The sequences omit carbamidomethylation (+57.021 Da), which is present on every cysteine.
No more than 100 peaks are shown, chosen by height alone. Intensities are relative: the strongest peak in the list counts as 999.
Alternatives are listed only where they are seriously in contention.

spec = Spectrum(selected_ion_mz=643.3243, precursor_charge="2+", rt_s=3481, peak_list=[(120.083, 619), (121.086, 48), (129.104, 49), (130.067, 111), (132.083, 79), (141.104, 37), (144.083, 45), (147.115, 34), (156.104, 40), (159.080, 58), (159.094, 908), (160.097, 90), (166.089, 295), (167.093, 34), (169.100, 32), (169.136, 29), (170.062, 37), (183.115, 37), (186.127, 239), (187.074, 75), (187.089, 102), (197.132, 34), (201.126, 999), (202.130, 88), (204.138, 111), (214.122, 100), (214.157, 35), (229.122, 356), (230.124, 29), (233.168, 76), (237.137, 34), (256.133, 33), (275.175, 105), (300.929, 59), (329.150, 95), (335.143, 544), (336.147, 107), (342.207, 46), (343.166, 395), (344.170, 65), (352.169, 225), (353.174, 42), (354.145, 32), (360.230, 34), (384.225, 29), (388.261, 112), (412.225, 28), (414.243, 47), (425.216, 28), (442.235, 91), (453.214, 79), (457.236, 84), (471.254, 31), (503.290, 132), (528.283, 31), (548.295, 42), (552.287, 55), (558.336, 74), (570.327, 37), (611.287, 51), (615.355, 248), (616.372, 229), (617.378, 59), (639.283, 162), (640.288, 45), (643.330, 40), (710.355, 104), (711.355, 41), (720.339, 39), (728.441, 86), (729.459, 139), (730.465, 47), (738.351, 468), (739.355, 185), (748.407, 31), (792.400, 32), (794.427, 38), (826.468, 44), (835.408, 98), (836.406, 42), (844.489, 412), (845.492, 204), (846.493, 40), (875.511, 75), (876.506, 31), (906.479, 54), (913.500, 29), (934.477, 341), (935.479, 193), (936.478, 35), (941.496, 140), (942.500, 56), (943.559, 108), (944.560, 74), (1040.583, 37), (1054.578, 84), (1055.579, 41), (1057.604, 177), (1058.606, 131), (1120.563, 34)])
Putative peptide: GEVTDHVPVWF
Probability: 98%
Next best: nothing close
Modifications: none | Molecular formula: C61H84N14O17 | Theoretical neutral mass: 1284.6139 Da | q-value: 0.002 | Protein: Uroporphyrinogen decarboxylase (hemE, A0A1D2LR59) | Residues: 18-28 | Observed mass: 1284.634 Da
Identified fragments:
120.083	immonium F
121.086	immonium F 13C
159.080	a2+
159.094	immonium W
160.097	immonium W 13C
166.089	y1+
167.093	y1+ 13C
187.074	b2+
352.169	y2+
353.174	y2+ 13C
354.145	internal TDH
453.214	internal VTDH
548.295	y4+
611.287	a6+
639.283	b6+
640.288	b6+ 13C
710.355	a7+
711.355	a7+ 13C
720.339	b7-H2O+
738.351	b7+
739.355	b7+ 13C
835.408	b8+
836.406	b8+ 13C
906.479	a9+
934.477	b9+
935.479	b9+ 13C
936.478	b9+ 13C2
1120.563	b10+

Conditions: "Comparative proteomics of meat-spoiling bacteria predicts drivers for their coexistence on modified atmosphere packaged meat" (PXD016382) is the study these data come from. Conditions of this sample: material: bacterial cells; medium: meat simulation medium; time: exponential growth phase. Proteins were subjected to digestion with trypsin. Peptides were fragmented with HCD and the spectra were recorded on Q Exactive HF-X.